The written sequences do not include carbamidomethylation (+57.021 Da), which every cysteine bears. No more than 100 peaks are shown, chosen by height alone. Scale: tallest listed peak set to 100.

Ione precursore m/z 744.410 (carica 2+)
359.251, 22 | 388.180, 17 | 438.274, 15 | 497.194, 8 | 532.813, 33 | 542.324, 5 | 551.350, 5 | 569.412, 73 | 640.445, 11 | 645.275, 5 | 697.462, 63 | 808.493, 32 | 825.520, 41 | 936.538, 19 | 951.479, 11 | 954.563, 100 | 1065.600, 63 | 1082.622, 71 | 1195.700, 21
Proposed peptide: EYIQEQGAPIVIK
Match confidence: very strong, 99%
PTMs: none
Intensity explained: 71%
Cleavages seen: 6 of 12
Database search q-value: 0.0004
Assigned peaks: 954.56 = y9+, 1082.62 = y10+, 1065.60 = y10-NH3+, 697.46 = y7+, 825.52 = y8+, 532.81 = y10-H2O++, 808.49 = y8-NH3+, 1195.70 = y11+, 640.45 = y6+

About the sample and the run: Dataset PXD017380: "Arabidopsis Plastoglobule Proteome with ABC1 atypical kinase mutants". Material from Arabidopsis thaliana was analysed. Protein digestion was performed with trypsin. These spectra were measured on Q Exactive.